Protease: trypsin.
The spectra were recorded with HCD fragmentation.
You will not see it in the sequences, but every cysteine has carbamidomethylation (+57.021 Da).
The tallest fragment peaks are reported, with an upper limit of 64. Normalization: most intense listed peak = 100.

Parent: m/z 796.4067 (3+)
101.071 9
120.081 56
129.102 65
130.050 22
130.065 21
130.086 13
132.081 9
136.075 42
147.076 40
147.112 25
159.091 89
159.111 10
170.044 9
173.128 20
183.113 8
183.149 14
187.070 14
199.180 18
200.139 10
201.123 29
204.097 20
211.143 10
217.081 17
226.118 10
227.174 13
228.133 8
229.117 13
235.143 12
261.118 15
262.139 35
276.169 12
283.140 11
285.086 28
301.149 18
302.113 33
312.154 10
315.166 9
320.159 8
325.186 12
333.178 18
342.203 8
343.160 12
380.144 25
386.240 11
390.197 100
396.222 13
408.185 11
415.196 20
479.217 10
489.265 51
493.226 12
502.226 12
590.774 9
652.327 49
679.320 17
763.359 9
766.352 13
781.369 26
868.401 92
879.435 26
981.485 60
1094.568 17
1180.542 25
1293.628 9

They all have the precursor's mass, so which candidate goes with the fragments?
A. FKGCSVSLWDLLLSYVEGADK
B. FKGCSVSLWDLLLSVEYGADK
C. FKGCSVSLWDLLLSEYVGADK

C, peptide FKGCSVSLWDLLLSEYVGADK. Matched b and y ion counts: 16 for A, 16 for B and 18 for C.

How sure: 0.99
Explained peaks:
147.112	y1
262.139	y2
333.178	y3
390.197	y4
489.265	y5
652.327	y6
781.369	y7
868.401	y8
981.485	y9
1094.568	y10
276.169	b2
493.226	b4
679.320	b6
766.352	b7
879.435	b8
1180.542	b10
590.774	b10 2+
1293.628	b11
129.102	y1-H2O
130.086	y1-NH3
315.166	y3-H2O
763.359	y7-H2O
173.128	SL-CO internal
183.113	SL-H2O internal
187.070	AD internal
199.180	LL-CO internal
201.123	SL internal
217.081	SE internal
227.174	LL internal
228.133	VGA internal
229.117	DL internal
302.113	WD internal
320.159	YVG internal
342.203	DLL internal
343.160	VGAD internal
380.144	SEY internal
415.196	LWD internal
502.226	SLWD internal
120.081	Imm-F
136.075	Imm-Y
159.091	Imm-W